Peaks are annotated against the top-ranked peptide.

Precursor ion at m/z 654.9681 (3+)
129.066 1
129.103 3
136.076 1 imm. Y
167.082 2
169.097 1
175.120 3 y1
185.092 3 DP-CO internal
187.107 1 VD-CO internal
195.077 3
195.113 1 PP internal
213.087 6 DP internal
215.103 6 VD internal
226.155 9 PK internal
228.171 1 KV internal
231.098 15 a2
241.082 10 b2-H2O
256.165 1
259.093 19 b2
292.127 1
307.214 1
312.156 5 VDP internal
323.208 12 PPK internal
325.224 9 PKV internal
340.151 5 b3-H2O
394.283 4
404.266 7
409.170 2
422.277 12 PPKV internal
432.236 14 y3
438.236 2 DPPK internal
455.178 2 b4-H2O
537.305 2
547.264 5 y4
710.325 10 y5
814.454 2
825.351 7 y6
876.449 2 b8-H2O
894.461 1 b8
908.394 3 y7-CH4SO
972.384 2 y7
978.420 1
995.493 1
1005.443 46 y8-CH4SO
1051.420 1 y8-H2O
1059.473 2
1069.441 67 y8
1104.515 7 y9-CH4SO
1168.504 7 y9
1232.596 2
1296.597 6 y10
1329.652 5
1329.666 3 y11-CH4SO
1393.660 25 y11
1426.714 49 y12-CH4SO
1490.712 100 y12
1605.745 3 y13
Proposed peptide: EEVDPPKVPM[+15.9949]DYDWAR
Est. probability: 99%
PTMs: oxidation on M10 | Formula: C87H127N21O29S | Theoretical neutral mass: 1961.8829 Da | Precursor mass error: -0.2 ppm | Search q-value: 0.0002 | Protein match: ATP-citrate synthase (LOC113505697, A0A7E5WTZ2) | Protein's organism: Trichoplusia ni | Measured neutral mass: 1961.882 Da | Stretches of unproven order: W14-A15

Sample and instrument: The study covers Spodoptera frugiperda and Trichoplusia ni. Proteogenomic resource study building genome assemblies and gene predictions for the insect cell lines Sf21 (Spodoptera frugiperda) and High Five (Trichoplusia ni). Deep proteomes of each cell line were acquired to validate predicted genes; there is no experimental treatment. Protein cleavage by trypsin. The software merged each recognised isotope cluster into one peak at charge 1.